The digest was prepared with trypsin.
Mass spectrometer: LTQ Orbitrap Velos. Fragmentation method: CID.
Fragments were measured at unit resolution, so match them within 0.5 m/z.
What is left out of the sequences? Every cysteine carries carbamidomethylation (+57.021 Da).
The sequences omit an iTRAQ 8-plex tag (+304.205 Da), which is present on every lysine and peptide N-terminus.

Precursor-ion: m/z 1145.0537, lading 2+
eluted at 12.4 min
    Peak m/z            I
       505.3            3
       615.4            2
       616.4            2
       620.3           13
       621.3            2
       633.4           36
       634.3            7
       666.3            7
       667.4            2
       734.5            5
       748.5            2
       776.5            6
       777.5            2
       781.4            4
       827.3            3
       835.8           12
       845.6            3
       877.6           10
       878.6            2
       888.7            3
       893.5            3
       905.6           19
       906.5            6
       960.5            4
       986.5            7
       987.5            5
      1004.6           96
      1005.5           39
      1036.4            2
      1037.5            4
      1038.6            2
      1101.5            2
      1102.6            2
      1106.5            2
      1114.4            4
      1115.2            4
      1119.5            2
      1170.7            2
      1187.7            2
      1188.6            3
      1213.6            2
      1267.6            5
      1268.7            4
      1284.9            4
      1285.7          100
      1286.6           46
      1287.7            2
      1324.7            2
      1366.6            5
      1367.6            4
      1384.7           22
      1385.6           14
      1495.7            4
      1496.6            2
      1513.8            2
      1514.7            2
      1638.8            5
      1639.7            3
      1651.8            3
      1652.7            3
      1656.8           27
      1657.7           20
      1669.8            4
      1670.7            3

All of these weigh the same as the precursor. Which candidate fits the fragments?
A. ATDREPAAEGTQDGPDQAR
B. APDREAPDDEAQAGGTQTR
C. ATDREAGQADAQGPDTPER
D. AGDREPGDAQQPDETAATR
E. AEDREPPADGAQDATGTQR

Which one? E, AEDREPPADGAQDATGTQR. Matched b and y ions: 4 for A, 3 for B, 5 for C, 3 for D and 16 for E.

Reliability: high
Assignments: 633.4 -> y6, 1004.6 -> y10, 1384.7 -> y14, 1669.8 -> y16 +RE, 835.8 -> y16 2+, 505.3 -> b2 +AE, 620.3 -> b3 +D, 776.5 -> b4 +R, 905.6 -> b5 +E, 1170.7 -> b8 +PPA, 1285.7 -> b9 +D, 1656.8 -> b13, 615.4 -> y6-H2O, 986.5 -> y10-H2O, 1101.5 -> y11-H2O, 1366.6 -> y14-H2O, 1495.7 -> y15-H2O, 1651.8 -> y16-H2O, 1267.6 -> b9-H2O, 1324.7 -> b10-H2O, 1638.8 -> b13-H2O, 877.6 -> a5, 621.3 -> b3 M+1, 634.3 -> y6 M+1, 777.5 -> b4 M+1, 906.5 -> b5 M+1, 1005.5 -> y10 M+1, 1286.6 -> b9 M+1, 1385.6 -> y14 M+1, 1657.7 -> b13 M+1, 1670.7 -> y16 M+1